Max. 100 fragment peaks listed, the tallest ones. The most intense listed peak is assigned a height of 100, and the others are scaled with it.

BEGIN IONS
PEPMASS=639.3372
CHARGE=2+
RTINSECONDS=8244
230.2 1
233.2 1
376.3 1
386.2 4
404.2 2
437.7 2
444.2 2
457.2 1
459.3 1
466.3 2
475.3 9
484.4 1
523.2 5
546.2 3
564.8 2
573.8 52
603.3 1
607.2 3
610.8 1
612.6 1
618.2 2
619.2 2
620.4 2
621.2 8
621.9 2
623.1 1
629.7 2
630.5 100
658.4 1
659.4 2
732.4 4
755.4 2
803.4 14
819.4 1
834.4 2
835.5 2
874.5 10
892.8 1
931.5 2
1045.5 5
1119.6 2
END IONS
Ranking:
1. (+229.16)-SAAC(+57.02)LAAGNTL - confident
PTMs: a TMT 6/10/11-plex tag on the N-terminus and carbamidomethylation on C4
Error: -3.9 ppm
Share of listed intensity explained: 59%
Cleavages seen: 5 of 10
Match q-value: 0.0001
Protein's organism: Rattus norvegicus
Peptide ends: one end was not made by the enzyme
Identified fragments:
| m/z | ion |
|---|---|
| 404.2 | y4 |
| 475.3 | y5 |
| 546.2 | y6 |
| 732.4 | b5 |
| 803.4 | b6 |
| 874.5 | b7 |
| 931.5 | b8 |
| 1045.5 | b9 |
| 386.2 | y4-H2O |
| 630.5 | p-H2O++ |

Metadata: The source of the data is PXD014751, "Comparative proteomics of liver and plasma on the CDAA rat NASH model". The sample analysed here came from Rattus norvegicus. Sample details: strain: Han Wistar (RjHan:WI); time: 12 weeks on diet; diet: CDAA and CSAA animals mixed in one TMT plex. Protease used: trypsin. Measured on Orbitrap Fusion Lumos (CID). Expect fragment mass errors of up to 0.5 m/z.